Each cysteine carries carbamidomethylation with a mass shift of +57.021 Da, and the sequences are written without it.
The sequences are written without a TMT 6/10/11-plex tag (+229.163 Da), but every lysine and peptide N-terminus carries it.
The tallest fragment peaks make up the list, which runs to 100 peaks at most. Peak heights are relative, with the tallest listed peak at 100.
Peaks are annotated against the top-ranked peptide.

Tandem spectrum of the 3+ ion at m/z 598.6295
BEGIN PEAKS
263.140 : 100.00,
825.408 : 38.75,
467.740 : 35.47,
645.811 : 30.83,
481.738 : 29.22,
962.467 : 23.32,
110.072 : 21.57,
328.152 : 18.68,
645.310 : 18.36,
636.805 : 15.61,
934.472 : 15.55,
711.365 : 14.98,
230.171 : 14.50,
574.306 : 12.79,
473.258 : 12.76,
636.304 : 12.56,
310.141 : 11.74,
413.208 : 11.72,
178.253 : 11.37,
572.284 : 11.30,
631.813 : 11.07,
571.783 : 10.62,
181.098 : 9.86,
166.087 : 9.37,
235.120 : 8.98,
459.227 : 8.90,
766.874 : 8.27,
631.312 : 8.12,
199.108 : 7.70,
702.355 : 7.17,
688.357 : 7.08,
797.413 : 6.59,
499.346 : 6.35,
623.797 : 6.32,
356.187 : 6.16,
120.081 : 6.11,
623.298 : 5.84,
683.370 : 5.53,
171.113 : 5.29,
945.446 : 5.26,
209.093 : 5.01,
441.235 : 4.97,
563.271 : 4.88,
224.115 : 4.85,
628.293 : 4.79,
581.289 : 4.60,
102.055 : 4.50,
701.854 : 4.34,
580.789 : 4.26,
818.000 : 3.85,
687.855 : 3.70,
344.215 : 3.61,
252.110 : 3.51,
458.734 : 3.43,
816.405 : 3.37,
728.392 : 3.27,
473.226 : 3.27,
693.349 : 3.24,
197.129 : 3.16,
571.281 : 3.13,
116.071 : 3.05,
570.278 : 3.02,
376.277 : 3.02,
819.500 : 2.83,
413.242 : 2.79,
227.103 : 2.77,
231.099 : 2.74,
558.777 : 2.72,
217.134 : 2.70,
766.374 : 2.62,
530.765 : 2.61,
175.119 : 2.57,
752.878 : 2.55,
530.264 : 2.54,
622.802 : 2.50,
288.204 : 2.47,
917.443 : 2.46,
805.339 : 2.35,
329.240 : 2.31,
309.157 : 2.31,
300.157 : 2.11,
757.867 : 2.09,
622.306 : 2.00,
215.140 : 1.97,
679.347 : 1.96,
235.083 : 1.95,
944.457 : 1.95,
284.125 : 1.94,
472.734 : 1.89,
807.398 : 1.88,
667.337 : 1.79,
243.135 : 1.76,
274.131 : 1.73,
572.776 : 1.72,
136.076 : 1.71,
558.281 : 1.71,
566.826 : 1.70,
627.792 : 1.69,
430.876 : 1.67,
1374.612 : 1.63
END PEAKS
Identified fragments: imm(E) = 102.055 | imm(H) = 110.072 | imm(F) = 120.081 | y1 = 166.087 | internal PT-CO = 171.113 | internal PT-H2O = 181.098 | internal PT = 199.108 | internal EP-H2O = 209.093 | internal EI-CO = 215.140 | internal HN-CO = 224.115 | internal EP = 227.103 | whole tag = 230.171 | internal ET = 231.099 | internal HP = 235.120 | internal EI = 243.135 | internal HN = 252.110 | y2 = 263.140 | internal PTE-H2O = 310.141 | internal PTE = 328.152 | b1 = 344.215 | b4²⁺ = 356.187 | b5²⁺ = 413.208 | internal PTEI = 441.235 | b6-H2O²⁺ = 472.734 | b6-NH3²⁺ = 473.226 | b2 = 473.258 | b6²⁺ = 481.738 | b7²⁺ = 530.264 | b7²⁺ M+1 = 530.765 | internal PTEIE = 570.278 | b8-H2O²⁺ = 571.783 | b8-H2O²⁺ M+1 = 572.284 | b3 = 574.306 | b8²⁺ = 580.789 | b8²⁺ M+1 = 581.289 | b9-H2O²⁺ = 636.304 | b9-H2O²⁺ M+1 = 636.805 | b9²⁺ = 645.310 | internal PTEIEP = 667.337 | a4 = 683.370 | b4-H2O = 693.349 | b10²⁺ = 701.854 | b10²⁺ M+1 = 702.355 | b4 = 711.365 | b11-NH3²⁺ = 757.867 | b11²⁺ = 766.374 | a5 = 797.413 | b5-H2O = 807.398 | b5 = 825.408 | a6 = 934.472 | b6-H2O = 944.457 | b6-NH3 = 945.446 | b6 = 962.467
Top candidate: NETHNHPTEIEPF
Estimated probability: 99%
PTMs: only the fixed ones | Formula: C76[13C]4H117N20[15N]O26 | Calculated mass: 1792.8583 Da | Precursor error: +4.7 ppm | Intensity explained: 70% | Bond coverage: 12 of 12 | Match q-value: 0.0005 | Organism: Desulfitobacterium hafniense | Measured neutral mass: 1792.867 Da | Peptide ends: one end was not made by the enzyme

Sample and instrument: In terms of species, the sample is from Desulfitobacterium hafniense DCB-2. Conditions of this sample: strain: DCB-2; material: cells; extract: OFF-Gel peptide fraction; fraction: 03. The digesting enzyme was trypsin. Instrument and fragmentation method: Orbitrap Fusion Lumos, HCD.